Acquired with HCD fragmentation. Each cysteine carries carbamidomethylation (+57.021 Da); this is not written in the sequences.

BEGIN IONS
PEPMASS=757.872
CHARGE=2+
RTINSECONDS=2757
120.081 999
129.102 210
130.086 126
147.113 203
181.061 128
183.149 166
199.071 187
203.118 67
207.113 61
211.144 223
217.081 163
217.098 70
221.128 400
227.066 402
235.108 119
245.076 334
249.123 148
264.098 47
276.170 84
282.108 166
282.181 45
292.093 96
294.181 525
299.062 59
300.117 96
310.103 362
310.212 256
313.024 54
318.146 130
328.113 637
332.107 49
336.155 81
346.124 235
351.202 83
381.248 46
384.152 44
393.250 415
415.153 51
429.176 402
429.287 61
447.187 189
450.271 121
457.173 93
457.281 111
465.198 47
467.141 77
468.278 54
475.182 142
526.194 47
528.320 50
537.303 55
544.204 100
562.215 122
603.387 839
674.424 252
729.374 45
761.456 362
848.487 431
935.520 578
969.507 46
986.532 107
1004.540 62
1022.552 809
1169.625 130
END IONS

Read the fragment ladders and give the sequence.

The precursor ion (m/z 757.872, charge 2+) has a neutral mass of 1513.729 Da.

Beginning at water plus a proton (19.018), read the y ions from the C-terminus:
y1 147.113: +128.095 = K
y2 294.181: +147.068 = F
y3 393.250: +99.069 = V
y5 603.387: +210.137 = tentatively L/I + P, order unknown
y6 674.424: +71.037 = A
y7 761.456: +87.032 = S
y8 848.487: +87.031 = S
y9 935.520: +87.033 = S
y10 1022.552: +87.032 = S
y11 1169.625: +147.073 = F
What remains between the final y ion and the whole peptide (MH+)? 345.11 = a gap of unknown composition

We read the b series from the N-terminus, starting from a proton (1.007):
b2 245.076: +244.069 = tentatively D + E, or M(+15.99) + P, order unknown
b3 346.124: +101.048 = T

What the steps support is <gap 244.069>TFSSSSA<gap 210.137>VFK; they leave the rest open.

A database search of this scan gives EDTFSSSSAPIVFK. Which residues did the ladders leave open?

The gap of 244.069 is ED, calculated 244.070.
The gap of 210.137 is PI, calculated 210.137.
Its calculated mass is 1513.730 Da, and the precursor gives 1513.729.

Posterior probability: 99%
Peaks accounted for: 120.081 -> immonium F | 603.387 -> y5 | 1022.552 -> y10 | 328.113 -> b3-H2O | 935.520 -> y9 | 294.181 -> y2 | 848.487 -> y8 | 393.250 -> y3 | 227.066 -> b2-H2O | 221.128 -> int TF-CO | 761.456 -> y7 | 245.076 -> b2 | 310.212 -> int PIV | 674.424 -> y6 | 346.124 -> b3 | 211.144 -> int PI | 129.102 -> y1-H2O | 147.113 -> y1 | 183.149 -> int PI-CO | 217.081 -> a2 | 249.123 -> int TF | 475.182 -> b4-H2O | 1169.625 -> y11 | 318.146 -> int TFS-H2O | 130.086 -> y1-NH3 | 562.215 -> b5-H2O | 235.108 -> int FS | 457.281 -> int PIVF | 276.170 -> y2-H2O | 336.155 -> int TFS | 217.098 -> int FS-H2O | 1004.540 -> y10-H2O | 207.113 -> int FS-CO | 381.248 -> int APIV | 282.181 -> int API